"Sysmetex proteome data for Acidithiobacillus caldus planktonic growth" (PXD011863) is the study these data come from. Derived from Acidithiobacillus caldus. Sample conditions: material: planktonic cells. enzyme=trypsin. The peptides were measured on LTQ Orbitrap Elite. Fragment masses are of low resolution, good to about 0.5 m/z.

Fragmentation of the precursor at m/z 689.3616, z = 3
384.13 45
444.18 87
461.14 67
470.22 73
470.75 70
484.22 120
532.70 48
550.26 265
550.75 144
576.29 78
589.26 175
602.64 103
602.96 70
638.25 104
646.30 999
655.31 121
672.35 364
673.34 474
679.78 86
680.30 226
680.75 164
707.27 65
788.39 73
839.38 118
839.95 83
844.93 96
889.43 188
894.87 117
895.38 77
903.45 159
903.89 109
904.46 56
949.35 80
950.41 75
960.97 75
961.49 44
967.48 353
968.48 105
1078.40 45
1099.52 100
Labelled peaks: y8 (889.43); y10 +PI (1099.52); y10++ (550.26); y15++ (839.38); y16++ +Q (903.45); y16+++ (602.64); b8 (967.48); b8++ (484.22); b9++ +P (532.70); b10++ +I (589.26); b11++ +N (646.30); b14++ +QGV (788.39); b15++ +L (844.93); b8-H2O (949.35); b8 M+1 (968.48)
Rank 1: FIQGNRNHPINQGVLC(cam)AK (high)
PTMs: carbamidomethylation on C16 | Calculated monoisotopic mass: 2065.0640 Da | Error: -0.5 ppm | Measured neutral mass: 2065.063 Da | Stretches of unproven order: F1-I2, G4-H8, Q12-V14, C16-K18